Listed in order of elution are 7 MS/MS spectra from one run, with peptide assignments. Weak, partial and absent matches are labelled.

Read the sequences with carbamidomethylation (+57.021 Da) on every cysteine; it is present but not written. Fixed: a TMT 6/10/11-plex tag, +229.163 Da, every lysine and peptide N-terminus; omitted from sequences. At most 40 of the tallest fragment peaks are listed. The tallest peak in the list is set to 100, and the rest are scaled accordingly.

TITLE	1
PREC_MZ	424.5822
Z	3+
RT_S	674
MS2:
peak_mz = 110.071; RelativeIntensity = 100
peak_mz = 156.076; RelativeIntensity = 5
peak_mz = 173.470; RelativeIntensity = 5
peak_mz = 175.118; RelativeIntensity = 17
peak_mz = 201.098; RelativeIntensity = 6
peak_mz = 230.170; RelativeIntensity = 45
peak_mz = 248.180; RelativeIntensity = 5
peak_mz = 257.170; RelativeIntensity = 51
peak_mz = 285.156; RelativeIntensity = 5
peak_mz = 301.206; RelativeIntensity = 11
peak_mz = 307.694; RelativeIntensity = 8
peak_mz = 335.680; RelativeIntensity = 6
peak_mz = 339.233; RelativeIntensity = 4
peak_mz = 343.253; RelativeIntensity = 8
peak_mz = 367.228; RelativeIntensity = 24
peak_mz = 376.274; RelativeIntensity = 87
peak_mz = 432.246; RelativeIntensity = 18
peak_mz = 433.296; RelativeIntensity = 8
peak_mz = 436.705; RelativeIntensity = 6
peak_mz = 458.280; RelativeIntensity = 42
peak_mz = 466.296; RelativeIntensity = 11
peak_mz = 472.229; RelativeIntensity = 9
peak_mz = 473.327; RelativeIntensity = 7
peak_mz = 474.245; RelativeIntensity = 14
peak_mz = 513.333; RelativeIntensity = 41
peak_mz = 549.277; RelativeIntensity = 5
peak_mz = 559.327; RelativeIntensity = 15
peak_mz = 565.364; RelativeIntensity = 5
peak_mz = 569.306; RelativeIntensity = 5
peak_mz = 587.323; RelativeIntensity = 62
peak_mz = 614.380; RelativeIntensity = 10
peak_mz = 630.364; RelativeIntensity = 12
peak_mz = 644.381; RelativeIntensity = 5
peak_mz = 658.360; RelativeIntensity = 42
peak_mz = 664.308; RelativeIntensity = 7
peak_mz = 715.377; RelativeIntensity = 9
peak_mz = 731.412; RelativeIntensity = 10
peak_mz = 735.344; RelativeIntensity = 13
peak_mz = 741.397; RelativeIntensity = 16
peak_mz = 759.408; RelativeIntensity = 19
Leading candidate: LDQ(deam)ATHK 0.99
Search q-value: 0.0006
Annotation: y1 +K at 376.274; y2 +H at 513.333; y2++ at 257.170; y3 +T at 614.380; y3++ at 307.694; b1 +L at 343.253; b2 +D at 458.280; b3 +Q(deam) at 587.323; b4 +A at 658.360; b5 +T at 759.408; b3-H2O at 569.306; b5-H2O at 741.397; a3 at 559.327; a4 at 630.364; a5 at 731.412; imm. H at 110.071; tag ion at 230.170

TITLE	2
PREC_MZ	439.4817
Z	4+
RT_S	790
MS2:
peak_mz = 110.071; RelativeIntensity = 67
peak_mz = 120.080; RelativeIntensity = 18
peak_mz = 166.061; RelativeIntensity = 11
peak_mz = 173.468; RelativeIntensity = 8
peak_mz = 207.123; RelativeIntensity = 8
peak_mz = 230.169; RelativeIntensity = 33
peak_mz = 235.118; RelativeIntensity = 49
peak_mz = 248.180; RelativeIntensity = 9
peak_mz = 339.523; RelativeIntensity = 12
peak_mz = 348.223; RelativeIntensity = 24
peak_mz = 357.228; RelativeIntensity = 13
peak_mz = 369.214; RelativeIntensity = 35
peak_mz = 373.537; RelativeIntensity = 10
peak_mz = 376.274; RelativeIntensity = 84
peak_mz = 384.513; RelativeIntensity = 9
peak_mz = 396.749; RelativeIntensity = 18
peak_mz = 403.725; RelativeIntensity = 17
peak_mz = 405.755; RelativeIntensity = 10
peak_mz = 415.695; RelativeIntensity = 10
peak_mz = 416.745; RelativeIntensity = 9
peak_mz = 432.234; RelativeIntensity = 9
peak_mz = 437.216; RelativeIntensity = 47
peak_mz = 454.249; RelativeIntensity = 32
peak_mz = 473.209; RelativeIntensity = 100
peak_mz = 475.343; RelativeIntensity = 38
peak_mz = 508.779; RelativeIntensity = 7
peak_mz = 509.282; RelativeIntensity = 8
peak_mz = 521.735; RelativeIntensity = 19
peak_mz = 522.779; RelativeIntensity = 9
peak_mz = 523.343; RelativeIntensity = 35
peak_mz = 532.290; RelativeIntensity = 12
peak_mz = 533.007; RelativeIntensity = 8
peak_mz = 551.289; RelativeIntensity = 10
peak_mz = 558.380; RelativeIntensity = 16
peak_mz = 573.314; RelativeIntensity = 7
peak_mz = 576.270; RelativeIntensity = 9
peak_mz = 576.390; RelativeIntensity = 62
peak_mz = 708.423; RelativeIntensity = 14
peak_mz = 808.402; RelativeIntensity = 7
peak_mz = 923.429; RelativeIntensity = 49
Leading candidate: no peptide assigned

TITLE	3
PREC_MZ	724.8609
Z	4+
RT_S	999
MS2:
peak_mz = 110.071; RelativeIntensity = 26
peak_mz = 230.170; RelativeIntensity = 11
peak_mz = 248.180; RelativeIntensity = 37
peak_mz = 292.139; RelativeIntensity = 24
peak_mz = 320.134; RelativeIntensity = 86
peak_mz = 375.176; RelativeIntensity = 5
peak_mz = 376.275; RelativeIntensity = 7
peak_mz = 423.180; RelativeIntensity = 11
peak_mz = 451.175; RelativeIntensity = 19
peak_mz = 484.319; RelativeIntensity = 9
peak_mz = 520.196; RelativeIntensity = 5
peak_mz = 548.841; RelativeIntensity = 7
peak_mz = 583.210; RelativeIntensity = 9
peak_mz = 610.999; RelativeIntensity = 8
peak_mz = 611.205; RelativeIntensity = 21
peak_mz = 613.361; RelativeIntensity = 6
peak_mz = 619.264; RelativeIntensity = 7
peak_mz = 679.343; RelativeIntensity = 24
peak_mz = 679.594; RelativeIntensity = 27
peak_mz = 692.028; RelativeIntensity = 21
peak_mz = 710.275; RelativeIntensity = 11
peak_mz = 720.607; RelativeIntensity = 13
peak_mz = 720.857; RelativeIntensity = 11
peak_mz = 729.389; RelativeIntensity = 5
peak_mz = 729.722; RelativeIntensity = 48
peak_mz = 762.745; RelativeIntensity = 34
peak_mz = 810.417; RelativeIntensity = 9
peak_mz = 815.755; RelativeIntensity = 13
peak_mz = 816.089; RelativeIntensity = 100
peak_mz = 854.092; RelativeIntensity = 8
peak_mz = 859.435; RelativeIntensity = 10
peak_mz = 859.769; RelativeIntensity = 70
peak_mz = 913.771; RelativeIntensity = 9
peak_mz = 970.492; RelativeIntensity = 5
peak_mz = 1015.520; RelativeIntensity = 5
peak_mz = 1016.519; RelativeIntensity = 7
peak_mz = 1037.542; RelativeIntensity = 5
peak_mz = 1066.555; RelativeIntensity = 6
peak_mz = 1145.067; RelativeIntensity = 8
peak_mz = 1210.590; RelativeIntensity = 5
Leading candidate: Q(-nh3)AHMCVLNESCEEEAYKK 0.25; QAHMCVLN(-nh3)ESCEEEAYKK 0.10; none of these 0.65
The doubt is over which residue is modified.
Annotation, assuming the first: y1 +K at 376.275; y4++ +AYK at 484.319; y5++ +E at 548.841; y6++ +E at 613.361; y12-H2O++ at 970.492; precursor-NH3++++ at 720.607; imm. H at 110.071; tag ion at 230.170; precursor-NH3++++ isotope at 720.857

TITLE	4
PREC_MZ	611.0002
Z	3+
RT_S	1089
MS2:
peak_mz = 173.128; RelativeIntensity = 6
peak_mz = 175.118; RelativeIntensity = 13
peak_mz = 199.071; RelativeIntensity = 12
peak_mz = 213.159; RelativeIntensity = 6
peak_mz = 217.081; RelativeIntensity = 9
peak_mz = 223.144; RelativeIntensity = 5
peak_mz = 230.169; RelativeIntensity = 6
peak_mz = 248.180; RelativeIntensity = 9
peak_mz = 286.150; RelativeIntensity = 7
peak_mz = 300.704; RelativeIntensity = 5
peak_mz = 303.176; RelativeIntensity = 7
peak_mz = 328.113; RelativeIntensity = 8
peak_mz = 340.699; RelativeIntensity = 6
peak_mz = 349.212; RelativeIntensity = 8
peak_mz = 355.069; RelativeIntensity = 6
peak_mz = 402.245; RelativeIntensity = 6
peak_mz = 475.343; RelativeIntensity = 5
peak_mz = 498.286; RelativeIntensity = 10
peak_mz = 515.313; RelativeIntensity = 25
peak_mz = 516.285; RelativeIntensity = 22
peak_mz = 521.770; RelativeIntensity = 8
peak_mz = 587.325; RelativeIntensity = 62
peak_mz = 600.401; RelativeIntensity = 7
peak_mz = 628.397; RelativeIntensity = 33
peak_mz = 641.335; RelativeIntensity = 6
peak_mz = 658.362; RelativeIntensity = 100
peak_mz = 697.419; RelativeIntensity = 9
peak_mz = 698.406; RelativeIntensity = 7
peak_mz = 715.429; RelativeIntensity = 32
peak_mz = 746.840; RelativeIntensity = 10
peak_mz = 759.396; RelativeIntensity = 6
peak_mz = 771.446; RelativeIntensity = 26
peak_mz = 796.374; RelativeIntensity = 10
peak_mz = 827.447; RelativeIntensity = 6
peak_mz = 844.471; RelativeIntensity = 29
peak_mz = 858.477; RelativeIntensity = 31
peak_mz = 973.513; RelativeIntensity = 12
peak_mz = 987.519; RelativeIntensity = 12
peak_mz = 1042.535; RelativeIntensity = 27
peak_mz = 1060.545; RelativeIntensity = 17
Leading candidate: QPGGSLSDEELRRR with an M+2 precursor 0.65; none of these 0.35
Annotation: y1 +R at 175.118; y4 +LRR at 600.401; y4++ at 300.704; y6 +EE at 858.477; y7 +D at 973.513; y8 +S at 1060.545; y9++ +L at 587.325; y8-H2O at 1042.535; y8-H2O++ at 521.770; tag ion at 230.169

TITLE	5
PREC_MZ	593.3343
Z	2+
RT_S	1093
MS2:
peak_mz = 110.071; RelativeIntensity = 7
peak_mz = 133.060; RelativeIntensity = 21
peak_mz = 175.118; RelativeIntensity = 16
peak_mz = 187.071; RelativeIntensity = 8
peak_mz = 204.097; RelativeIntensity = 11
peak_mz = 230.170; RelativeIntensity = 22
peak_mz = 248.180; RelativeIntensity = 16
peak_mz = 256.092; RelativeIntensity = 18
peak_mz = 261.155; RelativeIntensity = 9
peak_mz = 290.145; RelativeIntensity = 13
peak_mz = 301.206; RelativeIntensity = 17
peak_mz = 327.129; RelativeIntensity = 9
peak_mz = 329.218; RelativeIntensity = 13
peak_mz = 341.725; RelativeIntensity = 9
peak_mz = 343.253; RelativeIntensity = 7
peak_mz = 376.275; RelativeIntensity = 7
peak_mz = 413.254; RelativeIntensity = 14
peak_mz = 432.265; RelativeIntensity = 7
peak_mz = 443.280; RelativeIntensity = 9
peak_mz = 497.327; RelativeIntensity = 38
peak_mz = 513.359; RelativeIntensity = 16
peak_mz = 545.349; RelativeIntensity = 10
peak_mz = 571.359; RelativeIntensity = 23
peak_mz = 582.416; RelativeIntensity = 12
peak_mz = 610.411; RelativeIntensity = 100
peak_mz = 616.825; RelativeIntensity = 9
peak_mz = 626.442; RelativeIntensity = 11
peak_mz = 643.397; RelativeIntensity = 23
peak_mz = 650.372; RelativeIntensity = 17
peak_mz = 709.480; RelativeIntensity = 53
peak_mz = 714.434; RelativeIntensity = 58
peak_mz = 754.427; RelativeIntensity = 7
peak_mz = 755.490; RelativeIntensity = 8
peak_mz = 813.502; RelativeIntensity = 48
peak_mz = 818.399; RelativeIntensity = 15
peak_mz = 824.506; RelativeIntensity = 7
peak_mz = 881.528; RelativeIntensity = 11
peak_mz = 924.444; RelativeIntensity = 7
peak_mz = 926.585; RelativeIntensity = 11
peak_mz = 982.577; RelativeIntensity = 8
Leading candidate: APVIVN(deam)GTAN 0.99
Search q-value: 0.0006
Annotation: y1 +N at 133.060; y2 +A at 204.097; b1 +A at 301.206; b3 +PV at 497.327; b4 +I at 610.411; b5 +V at 709.480; b6 +N(deam) at 824.506; b7 +G at 881.528; b8 +T at 982.577; y2-NH3 at 187.071; a4 at 582.416; tag ion at 230.170

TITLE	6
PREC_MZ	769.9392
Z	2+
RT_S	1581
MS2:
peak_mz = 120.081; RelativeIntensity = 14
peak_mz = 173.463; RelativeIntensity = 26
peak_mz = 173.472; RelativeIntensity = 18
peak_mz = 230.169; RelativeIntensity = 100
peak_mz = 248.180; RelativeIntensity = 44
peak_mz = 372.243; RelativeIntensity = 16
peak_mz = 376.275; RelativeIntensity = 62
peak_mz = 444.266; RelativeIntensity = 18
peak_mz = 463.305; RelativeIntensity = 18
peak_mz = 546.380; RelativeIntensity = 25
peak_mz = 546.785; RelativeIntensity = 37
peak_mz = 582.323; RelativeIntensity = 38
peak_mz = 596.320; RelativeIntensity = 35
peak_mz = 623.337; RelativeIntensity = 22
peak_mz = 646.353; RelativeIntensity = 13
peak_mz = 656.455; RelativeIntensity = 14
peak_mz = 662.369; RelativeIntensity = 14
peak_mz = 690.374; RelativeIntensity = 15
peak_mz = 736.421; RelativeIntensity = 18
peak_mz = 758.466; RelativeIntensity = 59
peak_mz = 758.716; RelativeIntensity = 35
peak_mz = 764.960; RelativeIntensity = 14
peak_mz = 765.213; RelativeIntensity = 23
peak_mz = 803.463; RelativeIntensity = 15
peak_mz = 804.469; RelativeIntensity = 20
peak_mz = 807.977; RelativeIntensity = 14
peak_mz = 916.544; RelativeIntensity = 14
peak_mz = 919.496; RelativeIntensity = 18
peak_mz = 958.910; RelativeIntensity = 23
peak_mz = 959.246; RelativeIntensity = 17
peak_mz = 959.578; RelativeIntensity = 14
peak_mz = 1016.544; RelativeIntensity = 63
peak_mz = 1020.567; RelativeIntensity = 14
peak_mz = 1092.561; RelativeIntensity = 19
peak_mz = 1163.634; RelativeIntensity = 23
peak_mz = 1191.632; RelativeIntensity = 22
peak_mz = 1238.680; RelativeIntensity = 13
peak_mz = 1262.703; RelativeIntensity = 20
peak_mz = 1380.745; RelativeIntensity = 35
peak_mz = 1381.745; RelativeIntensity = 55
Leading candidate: AAFGNILSCK 0.98
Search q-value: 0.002
Annotation: y1 +K at 376.275; y3 +SC at 623.337; y4 +L at 736.421; y7 +GNI at 1020.567; y9 +AF at 1238.680; b2 +AA at 372.243; b5 +FGN at 690.374; b6 +I at 803.463; b7 +L at 916.544; imm. F at 120.081; tag ion at 230.169

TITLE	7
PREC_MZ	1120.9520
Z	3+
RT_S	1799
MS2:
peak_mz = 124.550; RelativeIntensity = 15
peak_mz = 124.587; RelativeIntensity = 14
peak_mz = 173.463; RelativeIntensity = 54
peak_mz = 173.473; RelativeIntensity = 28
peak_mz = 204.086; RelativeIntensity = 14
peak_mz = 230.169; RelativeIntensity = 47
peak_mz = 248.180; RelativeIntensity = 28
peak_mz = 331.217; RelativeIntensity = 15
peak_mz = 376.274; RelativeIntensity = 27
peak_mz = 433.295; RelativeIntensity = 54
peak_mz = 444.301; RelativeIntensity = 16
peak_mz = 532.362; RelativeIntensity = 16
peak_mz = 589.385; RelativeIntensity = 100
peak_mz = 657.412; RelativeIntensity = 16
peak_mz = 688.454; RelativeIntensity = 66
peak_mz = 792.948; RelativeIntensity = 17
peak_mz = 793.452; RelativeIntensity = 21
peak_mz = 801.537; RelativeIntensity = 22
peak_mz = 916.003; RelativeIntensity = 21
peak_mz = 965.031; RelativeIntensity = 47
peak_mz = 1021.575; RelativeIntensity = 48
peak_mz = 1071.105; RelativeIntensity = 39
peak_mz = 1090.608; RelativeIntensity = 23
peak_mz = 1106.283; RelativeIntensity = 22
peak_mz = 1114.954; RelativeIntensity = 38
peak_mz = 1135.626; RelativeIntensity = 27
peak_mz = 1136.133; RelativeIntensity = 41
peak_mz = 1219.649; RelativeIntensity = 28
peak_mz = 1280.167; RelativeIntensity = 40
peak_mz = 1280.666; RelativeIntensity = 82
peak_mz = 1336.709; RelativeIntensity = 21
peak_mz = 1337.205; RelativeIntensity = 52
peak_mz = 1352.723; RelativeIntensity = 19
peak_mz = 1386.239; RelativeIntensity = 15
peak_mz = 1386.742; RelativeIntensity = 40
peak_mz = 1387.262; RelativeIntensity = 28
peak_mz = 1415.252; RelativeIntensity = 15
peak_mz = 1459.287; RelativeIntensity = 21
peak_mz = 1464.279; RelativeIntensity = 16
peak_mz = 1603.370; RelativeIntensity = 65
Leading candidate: TLNVTYLRPAPEGSTVLVECEIVGVGK with an M+1 precursor 0.85; none of these 0.15
Annotation: y1 +K at 376.274; y2 +G at 433.295; y3 +V at 532.362; y4 +G at 589.385; y5 +V at 688.454; y6 +I at 801.537; y8 +CE at 1090.608; y9 +E at 1219.649; b1 +T at 331.217; b2 +L at 444.301; b4 +NV at 657.412; b12++ at 792.948; b16++ at 965.031; b17++ +L at 1021.575; b18++ +V at 1071.105; b19++ +E at 1135.626; b21++ +CE at 1280.167; b22++ +I at 1336.709; b23++ +V at 1386.239; b25++ +GV at 1464.279; precursor-NH3+++ at 1114.954; tag ion at 230.169; b12++ isotope at 793.452; b19++ isotope at 1136.133; b21++ isotope at 1280.666; b22++ isotope at 1337.205; b23++ isotope at 1386.742

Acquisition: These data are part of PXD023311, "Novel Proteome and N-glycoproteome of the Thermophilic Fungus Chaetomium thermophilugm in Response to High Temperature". Sample species: Thermochaetoides thermophila. Recorded for this sample: strain: CGMCC 3.17990; material: mycelium; medium: CCM medium; time: 3 days growth; temperature: 30, 50 and 55 °C mixed in one TMT set; fraction: 11. Proteins were digested with trypsin. Setup: Q Exactive Plus, HCD.